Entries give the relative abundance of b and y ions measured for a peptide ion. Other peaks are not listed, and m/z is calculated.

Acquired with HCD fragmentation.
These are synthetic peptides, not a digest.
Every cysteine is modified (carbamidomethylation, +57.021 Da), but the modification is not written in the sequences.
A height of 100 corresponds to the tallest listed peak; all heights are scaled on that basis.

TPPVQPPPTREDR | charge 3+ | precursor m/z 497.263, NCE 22
175.119	1	y1
199.108	16	b2
290.146	1	y2
296.160	1	b3
387.199	1	y6^2
395.229	1	b4
484.251	14	y8^2
523.287	3	b5
548.281	6	y9^2
597.815	4	y10^2
600.822	1	b11^2
646.341	100	y11^2
658.336	1	b12^2
694.868	2	y12^2

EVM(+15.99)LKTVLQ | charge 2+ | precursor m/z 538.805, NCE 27
147.076	100	y1
229.118	9	b2
260.160	38	y2
359.229	1	y3
376.154	10	b3
409.228	1	b7^2
424.749	8	y7^2
460.277	3	y4
465.770	1	b8^2
474.283	4	y8^2
489.238	2	b4
588.372	21	y5
617.333	2	b5
701.456	23	y6
718.380	3	b6
817.449	10	b7
848.491	31	y7
930.533	13	b8

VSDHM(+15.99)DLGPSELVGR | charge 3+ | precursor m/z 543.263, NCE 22
175.119	1	y1
187.108	3	b2
222.650	2	y4^2
232.140	13	y2
287.171	1	y5^2
331.209	26	y3
351.132	4	b6^2
379.214	100	y7^2
407.674	8	b7^2
407.725	33	y8^2
436.184	14	b8^2
439.194	1	b4
444.293	28	y4
464.267	3	y9^2
484.711	9	b9^2
521.780	1	y10^2
528.227	11	b10^2
573.336	22	y5
586.229	1	b5
592.748	20	b11^2
595.298	1	y11^2
649.290	13	b12^2
660.367	28	y6
663.827	2	y12^2
698.824	3	b13^2
701.256	9	b6
721.341	7	y13^2
757.420	24	y7
764.857	20	y14^2
814.340	16	b7
814.442	13	y8
871.361	50	b8
927.526	1	y9
1055.446	1	b10
1184.489	3	b11
1297.573	1	b12

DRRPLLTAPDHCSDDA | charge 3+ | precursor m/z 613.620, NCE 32
205.082	5	y2
214.622	2	b3^2
272.135	1	b2
319.690	1	b5^2
320.109	1	y3
376.232	1	b6^2
407.141	1	y4
426.756	2	b7^2
428.236	1	b3
462.275	6	b8^2
510.801	11	b9^2
567.172	5	y5
568.315	100	b10^2
636.844	37	b11^2
704.230	3	y6
716.859	2	b12^2
760.375	1	b13^2
817.889	2	b14^2
875.402	1	b15^2
916.310	4	y8
987.347	1	y9
1135.622	1	b10

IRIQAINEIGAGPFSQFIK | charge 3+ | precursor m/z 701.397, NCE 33
147.113	31	y1
260.197	20	y2
433.742	18	y7^2
462.253	13	y8^2
469.775	25	b8^2
511.335	13	b4
582.372	25	b5
622.356	14	y5
695.456	36	b6
769.424	20	y6
809.499	31	b7
866.477	34	y7
923.499	51	y8
938.542	100	b8
994.536	17	y9
1051.557	67	y10
1108.647	7	b10
1164.641	6	y11
1179.684	5	b11
1236.706	7	b12

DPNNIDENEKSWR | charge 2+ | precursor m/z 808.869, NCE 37
175.119	21	y1
213.087	15	b2
327.130	15	b3
361.198	15	y2
410.209	1	y6^2
441.173	35	b4
448.230	33	y3
474.730	2	y7^2
532.244	4	y8^2
554.257	11	b5
576.325	25	y4
588.786	4	y9^2
628.773	1	b11^2
645.807	5	y10^2
669.284	2	b6
702.829	3	y11^2
705.368	11	y5
751.355	11	y12^2
819.411	29	y6
948.453	45	y7
1063.480	100	y8
1176.564	29	y9
1290.607	25	y10
1404.650	10	y11

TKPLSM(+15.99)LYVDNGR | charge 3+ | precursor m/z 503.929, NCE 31
175.119	15	y1
230.150	17	b2
232.140	3	y2
337.681	7	b6^2
346.183	54	y3
440.287	9	b4
461.210	75	y4
492.234	3	y8^2
560.279	100	y5
640.819	12	y11^2
674.354	20	b6
723.342	54	y6
787.438	18	b7
836.426	22	y7
950.502	4	b8
1070.494	7	y9

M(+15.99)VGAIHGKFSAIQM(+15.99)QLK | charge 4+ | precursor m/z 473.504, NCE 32
147.113	49	y1
247.111	20	b2
260.197	22	y2
268.149	2	y4^2
304.133	6	b3
313.160	2	b6^2
332.178	12	y5^2
375.170	7	b4
388.255	19	y3
388.720	11	y6^2
452.908	3	b13^3
467.755	3	y8^2
468.587	10	y12^3
479.252	5	b9^2
488.254	11	b5
522.768	6	b10^2
535.291	87	y4
541.289	7	y9^2
548.968	26	y15^3
558.287	12	b11^2
581.991	6	y16^3
614.829	3	b12^2
633.847	9	y11^2
663.349	100	y5
678.858	2	b13^2
702.377	13	y12^2
776.433	19	y6
822.948	2	y15^2
847.471	8	y7
934.503	3	y8
1081.571	2	y9
1266.688	2	y11

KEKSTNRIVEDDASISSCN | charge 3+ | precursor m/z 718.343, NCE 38
133.061	78	y1
258.145	13	b2
293.091	100	y2
380.123	14	y3
386.240	9	b3
422.735	3	b7^2
467.155	5	y4
473.272	2	b4
479.277	3	b8^2
528.812	9	b9^2
593.333	11	b10^2
650.846	18	b11^2
708.360	57	b12^2
743.878	61	b13^2
787.394	80	b14^2
843.936	10	b15^2
844.464	11	b7
887.453	3	b16^2
957.548	4	b8
1056.616	6	b9
1300.686	4	b11
1415.713	3	b12